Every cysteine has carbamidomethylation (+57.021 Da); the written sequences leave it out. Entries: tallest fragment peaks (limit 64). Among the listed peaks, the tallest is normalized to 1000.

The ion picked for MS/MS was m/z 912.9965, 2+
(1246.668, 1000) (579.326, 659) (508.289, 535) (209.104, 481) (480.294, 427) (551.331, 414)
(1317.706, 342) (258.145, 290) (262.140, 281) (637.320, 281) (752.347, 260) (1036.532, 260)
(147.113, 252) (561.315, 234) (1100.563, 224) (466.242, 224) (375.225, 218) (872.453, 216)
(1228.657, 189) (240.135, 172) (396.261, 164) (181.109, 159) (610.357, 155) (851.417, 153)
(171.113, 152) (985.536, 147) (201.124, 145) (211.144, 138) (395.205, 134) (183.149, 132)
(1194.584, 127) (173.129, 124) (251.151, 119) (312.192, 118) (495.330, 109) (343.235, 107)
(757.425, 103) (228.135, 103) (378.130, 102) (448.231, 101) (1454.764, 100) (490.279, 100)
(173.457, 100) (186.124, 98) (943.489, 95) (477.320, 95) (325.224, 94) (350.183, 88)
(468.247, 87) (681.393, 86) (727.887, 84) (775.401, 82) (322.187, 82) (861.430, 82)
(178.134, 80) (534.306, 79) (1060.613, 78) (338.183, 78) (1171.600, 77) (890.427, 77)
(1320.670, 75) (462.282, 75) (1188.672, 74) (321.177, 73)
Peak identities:
y_1: 147.113
y_2: 262.140
y_3: 375.225
y_5: 637.320
y_6: 752.347
y_7: 851.417
y_9: 1036.532
y_11: 1246.668
y_12: 1317.706
y_13: 1454.764
y_13++: 727.887
b_2: 171.113
b_3: 258.145
b_5: 508.289
b_6: 579.326
b_12: 1188.672
y_11-H2O: 1228.657
b_3-H2O: 240.135
b_5-H2O: 490.279
b_6-H2O: 561.315
a_5: 480.294
a_6: 551.331
internal-SI-CO: 173.129
internal-HA-CO: 181.109
internal-PI-CO: 183.149
internal-GK: 186.124
internal-SI: 201.124
internal-HA: 209.104
internal-PI: 211.144
internal-IH: 251.151
internal-IHA: 322.187
internal-SIH: 338.183
internal-DFD: 378.130
internal-GSIH: 395.205
internal-PIGK: 396.261
internal-PIGKV: 495.330
internal-PIGKVD: 610.357
Sequences that fit:
1) LGSIHAPIGKVDFDLDK - firm, 99%
PTMs: none
Chemical formula: C83H133N21O25
Precursor error: +0.2 ppm
Intensity explained: 75%
Cleavages seen: 12 of 16
Taxon: Fusobacterium nucleatum
Measured neutral mass: 1823.978 Da
Stretches of unproven order: L1-G2, P7-I8, G9-K10, F13-D14

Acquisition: Sample organism: Fusobacterium nucleatum subsp. nucleatum ATCC 23726. Recorded for this sample: strain: ATCC 23726; material: cells; genome: NZ_CP028109.1. Cleaved with trypsin. The peptide ions were fragmented by HCD; the mass spectrometer was Orbitrap Fusion.